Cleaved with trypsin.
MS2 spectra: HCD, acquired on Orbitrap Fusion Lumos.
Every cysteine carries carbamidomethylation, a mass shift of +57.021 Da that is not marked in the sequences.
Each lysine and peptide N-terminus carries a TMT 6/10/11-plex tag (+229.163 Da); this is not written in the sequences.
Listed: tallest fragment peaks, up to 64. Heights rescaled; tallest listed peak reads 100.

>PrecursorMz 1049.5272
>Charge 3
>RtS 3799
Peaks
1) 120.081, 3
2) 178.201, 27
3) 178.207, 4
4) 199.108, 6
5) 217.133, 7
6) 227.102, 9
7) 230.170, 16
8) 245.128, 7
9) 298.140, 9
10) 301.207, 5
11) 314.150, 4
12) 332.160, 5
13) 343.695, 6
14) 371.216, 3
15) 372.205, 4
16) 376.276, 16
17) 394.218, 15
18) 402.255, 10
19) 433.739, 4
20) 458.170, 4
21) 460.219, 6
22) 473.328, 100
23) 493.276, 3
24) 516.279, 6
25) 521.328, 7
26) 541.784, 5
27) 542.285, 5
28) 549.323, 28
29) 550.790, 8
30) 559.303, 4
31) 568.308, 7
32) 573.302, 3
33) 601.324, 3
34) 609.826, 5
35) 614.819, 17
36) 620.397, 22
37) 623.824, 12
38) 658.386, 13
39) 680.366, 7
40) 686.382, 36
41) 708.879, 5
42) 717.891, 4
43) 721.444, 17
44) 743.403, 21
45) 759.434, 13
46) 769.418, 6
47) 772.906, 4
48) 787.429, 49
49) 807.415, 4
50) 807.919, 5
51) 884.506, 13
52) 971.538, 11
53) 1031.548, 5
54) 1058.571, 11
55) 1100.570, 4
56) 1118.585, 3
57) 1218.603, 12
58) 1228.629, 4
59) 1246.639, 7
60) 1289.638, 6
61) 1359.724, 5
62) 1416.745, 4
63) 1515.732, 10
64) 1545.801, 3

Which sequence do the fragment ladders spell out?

The 3+ precursor ion, m/z 1049.5272, has neutral mass 3145.560 Da.

y-ion series, C-terminus onward, starting at 19.018 (water plus a proton):
y1 376.276: +357.258 = K(+229.16)
y2 473.328: +97.052 = P
y3 620.397: +147.069 = F
y4 721.444: +101.047 = T
y5 884.506: +163.062 = Y
y6 971.538: +87.032 = S
y7 1058.571: +87.033 = S
y8 1218.603: +160.032 = C(+57.02)
y9 1289.638: +71.035 = A
y11 1515.732: +226.094 = a gap that fits E + P (order open)
From the last y ion to the intact peptide (MH+): 1630.84 = an unassigned stretch

b series, N-terminal residue first, counted from a proton (1.007):
b1 301.207: +300.200 = A with the terminal +229.16
b2 402.255: +101.048 = T
b3 549.323: +147.068 = F
b4 686.382: +137.059 = H
b5 787.429: +101.047 = T
b7 1031.548: +244.119 = a gap that fits F + P, or L/I + M (order open)
b8 1118.585: +87.037 = S
b9 1246.639: +128.054 = Q
b10 1359.724: +113.085 = L/I
b11 1416.745: +57.021 = G

Given the precursor mass, the b ion at 1416.745 and the y ion at 1515.732 break bonds that are 215.10 apart: a gap that fits N + T, or Q + S (order open)

Combined: ATFHT<gap 244.119>SQLG<gap 215.10><gap 226.094>ACSSYTFPK. These steps give only the mass of each gap. Mass does not tell L from I, so L stands for either.

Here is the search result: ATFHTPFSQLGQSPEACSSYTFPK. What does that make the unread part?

Gap 244.119 -> PF (244.121)
Gap 215.10 -> QS (215.091)
Gap 226.094 -> PE (226.095)
Calculated mass 3145.558 Da; observed 3145.560 Da.

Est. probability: 0.99
Peak assignments:
120.08,imm(F)
199.11,internal-TP
217.13,internal-PF-CO
227.10,internal-PE
230.17,cleaved tag
245.13,internal-PF
298.14,internal-PEA
301.21,b1
314.15,internal-PFS-H2O
332.16,internal-PFS
343.70,b4^2
376.28,y1
394.22,b5^2
402.26,b2
433.74,b6-H2O^2
458.17,internal-PEAC
460.22,internal-PFSQ
473.33,y2
516.28,b7^2
521.33,a3
549.32,b3
550.79,b8-H2O^2
573.30,internal-PFSQL
614.82,b9-H2O^2
620.40,y3
623.82,b9^2
658.39,a4
680.37,b10^2
686.38,b4
708.88,b11^2
721.44,y4
759.43,a5
769.42,b5-H2O
772.91,b12^2
787.43,b5
807.42,b13-H2O^2
807.92,b13-H2O^2 iso1
884.51,y5
971.54,y6
1031.55,b7
1058.57,y7
1100.57,b8-H2O
1118.59,b8
1218.60,y8
1228.63,b9-H2O
1246.64,b9
1289.64,y9
1359.72,b10
1416.75,b11
1515.73,y11